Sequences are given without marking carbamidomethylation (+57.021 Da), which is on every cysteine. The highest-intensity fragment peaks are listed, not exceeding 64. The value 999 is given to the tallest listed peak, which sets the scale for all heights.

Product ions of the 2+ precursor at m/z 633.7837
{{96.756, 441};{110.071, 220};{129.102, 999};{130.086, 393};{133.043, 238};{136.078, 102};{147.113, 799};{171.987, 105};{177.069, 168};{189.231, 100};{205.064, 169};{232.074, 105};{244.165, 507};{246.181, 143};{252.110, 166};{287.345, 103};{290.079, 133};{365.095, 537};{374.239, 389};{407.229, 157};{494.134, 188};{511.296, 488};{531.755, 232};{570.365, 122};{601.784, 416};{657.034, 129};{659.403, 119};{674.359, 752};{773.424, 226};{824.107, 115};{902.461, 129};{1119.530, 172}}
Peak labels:
110.071: immonium H
129.102: y1-H2O
130.086: y1-NH3
133.043: immonium C(cam)
136.078: immonium Y
147.113: y1
177.069: a2
205.064: b2
252.110: HN internal
290.079: CE internal
365.095: b3
374.239: y3
494.134: b4
511.296: y4
531.755: y8++
601.784: prec-CH4SO++
674.359: y5
773.424: y6
902.461: y7
1119.530: y9
Top hit: M[+15.9949]GCEVYHNLK (99%)
Modified residues: oxidation on M1
Formula: C53H83N15O17S2
Theoretical neutral mass: 1265.5533 Da
Error: -0.3 ppm
Matched intensity: 76%
Order taken from the database: N8-L9

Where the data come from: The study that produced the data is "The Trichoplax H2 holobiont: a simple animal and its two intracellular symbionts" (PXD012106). Origin (species): Trichoplax sp. H2. Sample conditions: material: whole animals. The protease used was trypsin. Fragmentation was carried out by HCD, with Q Exactive as the instrument.